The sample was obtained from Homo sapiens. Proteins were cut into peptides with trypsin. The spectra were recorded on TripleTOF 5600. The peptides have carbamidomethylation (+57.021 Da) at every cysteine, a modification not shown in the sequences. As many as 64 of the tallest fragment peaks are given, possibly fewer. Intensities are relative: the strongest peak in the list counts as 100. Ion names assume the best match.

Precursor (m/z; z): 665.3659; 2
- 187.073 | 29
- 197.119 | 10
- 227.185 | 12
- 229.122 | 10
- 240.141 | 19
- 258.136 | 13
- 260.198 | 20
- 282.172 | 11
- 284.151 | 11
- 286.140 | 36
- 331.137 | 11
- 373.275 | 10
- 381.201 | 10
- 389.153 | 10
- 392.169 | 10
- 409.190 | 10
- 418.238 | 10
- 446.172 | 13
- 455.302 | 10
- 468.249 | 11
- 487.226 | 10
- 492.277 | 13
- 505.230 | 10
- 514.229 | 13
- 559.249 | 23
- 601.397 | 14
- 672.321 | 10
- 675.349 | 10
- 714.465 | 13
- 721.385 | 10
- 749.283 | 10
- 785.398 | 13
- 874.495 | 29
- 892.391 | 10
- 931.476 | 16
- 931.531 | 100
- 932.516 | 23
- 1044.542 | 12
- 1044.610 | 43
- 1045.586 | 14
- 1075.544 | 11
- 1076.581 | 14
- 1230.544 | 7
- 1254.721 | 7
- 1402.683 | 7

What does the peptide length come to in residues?
12 residues in total.

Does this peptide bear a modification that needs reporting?
No.

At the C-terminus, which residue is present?
Lysine (K).

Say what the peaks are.
y2 +LK (260.198); y3 +I (373.275); y5 +DL (601.397); y6 +L (714.465); y7 +C (874.495); y8 +G (931.531); y9 +I (1044.610); b2 +EG (187.073); b3 +V (286.140); int GCLD (446.172)

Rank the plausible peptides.
EGVIGCLDLILK, 99%

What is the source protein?
Cytoskeleton-associated protein 5 (CKAP5, Q14008), residues 1236 to 1247.

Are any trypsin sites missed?
No, none.